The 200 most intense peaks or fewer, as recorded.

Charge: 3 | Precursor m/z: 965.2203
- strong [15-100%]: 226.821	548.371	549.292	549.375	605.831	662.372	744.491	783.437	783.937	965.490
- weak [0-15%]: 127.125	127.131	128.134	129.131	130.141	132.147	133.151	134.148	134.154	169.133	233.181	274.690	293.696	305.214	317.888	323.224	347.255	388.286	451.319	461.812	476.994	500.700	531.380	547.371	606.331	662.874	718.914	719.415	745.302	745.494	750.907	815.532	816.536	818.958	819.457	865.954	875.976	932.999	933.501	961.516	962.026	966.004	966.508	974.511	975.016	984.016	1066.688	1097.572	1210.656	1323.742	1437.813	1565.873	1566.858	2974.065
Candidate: [TMTpro]-RFDTAAMLILEANNTIAPVPK[TMTpro] [0.99]
Theoretical neutral mass: 2892.6392 Da | Error: -0.1 ppm | Cleavages seen: 12 of 20 | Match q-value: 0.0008 | Neutral mass: 2892.639 Da | Order taken from the database: R1-M7, T15-I16, P18-V19
Marked peaks: 548.37 y2, 744.49 y4, 605.83 b8^2+, 662.37 b9^2+, 783.44 b11^2+, 783.94 b11^2+ isotope, 549.38 y2 isotope, 549.29 b7^2+, 718.91 b10^2+, 815.53 y5, 133.15 tag reporter, 134.15 tag reporter, 1323.74 b9, 130.14 tag reporter, 606.33 b8^2+ isotope, 975.02 b15-17^2+, 1210.66 b8, 134.15 tag reporter, 662.87 b9^2+ isotope, 875.98 b13^2+, 745.49 y4 isotope, 451.32 y1, 933.00 b14^2+, 974.51 b15-18^2+, 819.46 b12^2+ isotope, 127.13 tag reporter, 127.13 tag reporter, 1565.87 b11, 1097.57 b7, 818.96 b12^2+, 816.54 y5 isotope, 128.13 tag reporter, 274.69 y2^2+, 719.42 b10^2+ isotope, 305.21 cleaved tag, 933.50 b14^2+ isotope, 129.13 tag reporter, 132.15 tag reporter

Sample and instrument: Digestion was done with trypsin. The measurements were made on Orbitrap Fusion Lumos.